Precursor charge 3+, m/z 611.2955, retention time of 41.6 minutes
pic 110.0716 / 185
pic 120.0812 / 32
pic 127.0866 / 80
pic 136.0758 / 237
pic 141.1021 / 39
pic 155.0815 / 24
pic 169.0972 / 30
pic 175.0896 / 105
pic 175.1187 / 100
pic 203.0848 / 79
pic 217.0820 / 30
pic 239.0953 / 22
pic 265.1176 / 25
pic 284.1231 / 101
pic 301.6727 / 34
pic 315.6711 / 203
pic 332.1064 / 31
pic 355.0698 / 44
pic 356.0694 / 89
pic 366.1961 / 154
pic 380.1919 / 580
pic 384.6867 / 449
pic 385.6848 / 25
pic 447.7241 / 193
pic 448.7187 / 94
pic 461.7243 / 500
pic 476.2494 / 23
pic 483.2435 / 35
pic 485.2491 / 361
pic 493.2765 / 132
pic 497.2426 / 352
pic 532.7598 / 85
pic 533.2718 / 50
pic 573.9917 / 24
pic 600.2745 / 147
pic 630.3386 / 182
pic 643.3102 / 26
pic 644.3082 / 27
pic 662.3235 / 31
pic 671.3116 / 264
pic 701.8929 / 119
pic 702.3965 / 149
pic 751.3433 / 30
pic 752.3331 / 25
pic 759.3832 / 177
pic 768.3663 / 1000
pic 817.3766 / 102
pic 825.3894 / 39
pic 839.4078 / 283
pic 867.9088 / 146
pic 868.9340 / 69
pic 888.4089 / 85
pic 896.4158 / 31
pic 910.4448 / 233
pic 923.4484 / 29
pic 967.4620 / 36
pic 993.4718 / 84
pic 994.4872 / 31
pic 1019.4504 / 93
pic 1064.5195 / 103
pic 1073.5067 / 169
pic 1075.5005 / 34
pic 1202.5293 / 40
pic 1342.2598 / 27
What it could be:
- PPGLQHEYAAPADYFR - 99%
Molecular formula: C85H118N22O24 | Precursor error: -2.3 ppm | Explained intensity: 77% | Bond coverage: 11 of 15 | Species: Homo sapiens | Precursor neutral mass: 1830.865 Da | Stretches of unproven order: P2-Q5, Y14-F15
Interpreted peaks: 110.0716 Imm-H; 120.0812 Imm-F; 127.0866 PG-CO internal; 136.0758 Imm-Y; 141.1021 AP-CO internal; 155.0815 PG internal; 169.0972 AP internal; 175.1187 y1; 284.1231 PAD internal; 315.6711 b6++; 380.1919 b7++; 384.6867 y6++; 461.7243 b8++; 476.2494 b5-NH3; 485.2491 y3; 493.2765 b5; 497.2426 b9++; 532.7598 b10++; 600.2745 y4; 630.3386 b6; 662.3235 PGLQHE internal; 671.3116 y5; 751.3433 y6-NH3; 759.3832 b7; 768.3663 y6; 839.4078 y7; 867.9088 y15++; 910.4448 y8; 993.4718 b9; 1064.5195 b10; 1073.5067 y9; 1202.5293 y10

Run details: The sample was sourced from Homo sapiens. Fragmented by HCD.